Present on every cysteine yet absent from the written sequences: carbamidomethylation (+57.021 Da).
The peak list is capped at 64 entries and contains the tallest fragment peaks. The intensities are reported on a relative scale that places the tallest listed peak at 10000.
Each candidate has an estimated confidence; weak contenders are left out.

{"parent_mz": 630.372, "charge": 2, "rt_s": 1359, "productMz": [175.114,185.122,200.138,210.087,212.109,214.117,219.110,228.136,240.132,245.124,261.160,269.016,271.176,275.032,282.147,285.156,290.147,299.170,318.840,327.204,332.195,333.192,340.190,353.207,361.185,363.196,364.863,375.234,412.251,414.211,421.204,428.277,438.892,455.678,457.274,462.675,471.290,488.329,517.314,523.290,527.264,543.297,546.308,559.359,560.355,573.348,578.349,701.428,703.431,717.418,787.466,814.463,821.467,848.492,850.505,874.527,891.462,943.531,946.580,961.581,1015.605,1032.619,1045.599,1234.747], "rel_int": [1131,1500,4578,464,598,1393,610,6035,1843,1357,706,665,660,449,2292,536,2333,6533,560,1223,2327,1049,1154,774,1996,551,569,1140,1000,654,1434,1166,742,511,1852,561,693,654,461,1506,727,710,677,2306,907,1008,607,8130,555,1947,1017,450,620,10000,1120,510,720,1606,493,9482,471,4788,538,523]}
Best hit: NLAIFAAAILSR
Certainty: 99%
Close rivals: none close
Monoisotopic mass: 1258.7398 Da
Explained intensity: 67%
Residues the ladder does not order: A8-I9, L10-R12
Assigned peaks: 375.234 = y_3 | 559.359 = y_5 | 701.428 = y_7 | 848.492 = y_8 | 961.581 = y_9 | 1032.619 = y_10 | 573.348 = y_11^2 | 228.136 = b_2 | 299.170 = b_3 | 412.251 = b_4 | 245.124 = y_2-17 | 471.290 = y_4-17 | 1015.605 = y_10-17 | 282.147 = b_3-17 | 200.138 = a_2 | 271.176 = a_3 | 214.117 = AAA internal | 219.110 = FA internal | 261.160 = IF internal | 290.147 = FAA internal | 327.204 = AAAI internal | 332.195 = AIF internal | 361.185 = FAAA internal

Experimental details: Source species: Halobacterium salinarum NRC-1. The sample: strain: NRC-1; material: cell envelope extract; extract: cell envelope proteins, tryptic digest. Peptides were generated by digestion with trypsin. Source instrument: maXis.